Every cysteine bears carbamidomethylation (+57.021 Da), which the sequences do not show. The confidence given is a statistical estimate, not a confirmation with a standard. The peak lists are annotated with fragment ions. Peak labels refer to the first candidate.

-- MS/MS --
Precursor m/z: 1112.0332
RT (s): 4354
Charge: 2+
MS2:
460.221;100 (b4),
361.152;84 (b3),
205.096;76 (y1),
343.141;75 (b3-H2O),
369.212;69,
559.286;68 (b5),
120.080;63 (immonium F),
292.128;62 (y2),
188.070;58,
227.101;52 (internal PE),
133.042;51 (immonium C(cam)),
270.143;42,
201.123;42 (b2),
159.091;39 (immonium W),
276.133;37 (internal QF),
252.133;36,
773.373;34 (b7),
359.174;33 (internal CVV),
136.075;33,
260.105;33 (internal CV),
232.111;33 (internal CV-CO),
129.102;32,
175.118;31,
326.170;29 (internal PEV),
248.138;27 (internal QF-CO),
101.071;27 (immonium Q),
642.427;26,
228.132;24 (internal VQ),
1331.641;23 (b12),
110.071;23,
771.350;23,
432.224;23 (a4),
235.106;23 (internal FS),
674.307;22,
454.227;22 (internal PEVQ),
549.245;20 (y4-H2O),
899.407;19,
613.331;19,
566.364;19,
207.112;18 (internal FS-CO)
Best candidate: VTCVVVDISKDDPEVQFSW
Match confidence: 90%
Chemical formula: C99H151N23O33S
Calculated mass: 2222.0565 Da
Precursor mass error: -2.1 ppm
Bond coverage: 8 of 18
Termini: one end was not made by the enzyme

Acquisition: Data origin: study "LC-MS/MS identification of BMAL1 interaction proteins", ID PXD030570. The origin of the sample is Homo sapiens. Proteins were cut into peptides with trypsin. Note that the data were acquired on Q Exactive with HCD fragmentation.